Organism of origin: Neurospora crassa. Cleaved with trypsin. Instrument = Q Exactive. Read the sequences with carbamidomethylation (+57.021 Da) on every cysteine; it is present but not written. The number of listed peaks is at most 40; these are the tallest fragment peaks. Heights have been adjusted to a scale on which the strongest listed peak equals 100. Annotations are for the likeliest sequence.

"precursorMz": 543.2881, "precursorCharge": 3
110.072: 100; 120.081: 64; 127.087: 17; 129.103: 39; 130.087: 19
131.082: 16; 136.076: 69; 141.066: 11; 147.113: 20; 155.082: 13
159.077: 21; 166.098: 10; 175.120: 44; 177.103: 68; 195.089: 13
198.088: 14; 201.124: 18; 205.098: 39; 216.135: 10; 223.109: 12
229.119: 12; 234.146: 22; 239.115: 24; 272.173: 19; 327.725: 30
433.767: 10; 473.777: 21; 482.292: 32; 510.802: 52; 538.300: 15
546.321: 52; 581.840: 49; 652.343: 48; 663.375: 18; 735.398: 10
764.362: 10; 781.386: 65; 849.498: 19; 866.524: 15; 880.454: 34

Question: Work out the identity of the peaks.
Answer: 175.120 [y1], 272.173 [y2], 327.725 [y5²⁺], 866.524 [y7], 433.767 [y7²⁺], 482.292 [y8²⁺], 510.802 [y9²⁺], 546.321 [y10²⁺], 581.840 [y11²⁺], 663.375 [y12²⁺], 735.398 [y14²⁺], 159.077 [b2], 849.498 [y7-NH3], 473.777 [y8-NH3²⁺], 141.066 [b2-H2O], 198.088 [b3-H2O], 131.082 [a2], 127.087 [internal GP-CO], 155.082 [internal GP], 201.124 [internal DI-CO], 229.119 [internal DI], 136.076 [immonium Y]

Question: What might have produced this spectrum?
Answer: ASGSYAAGPPDILRPR
ID confidence: 99%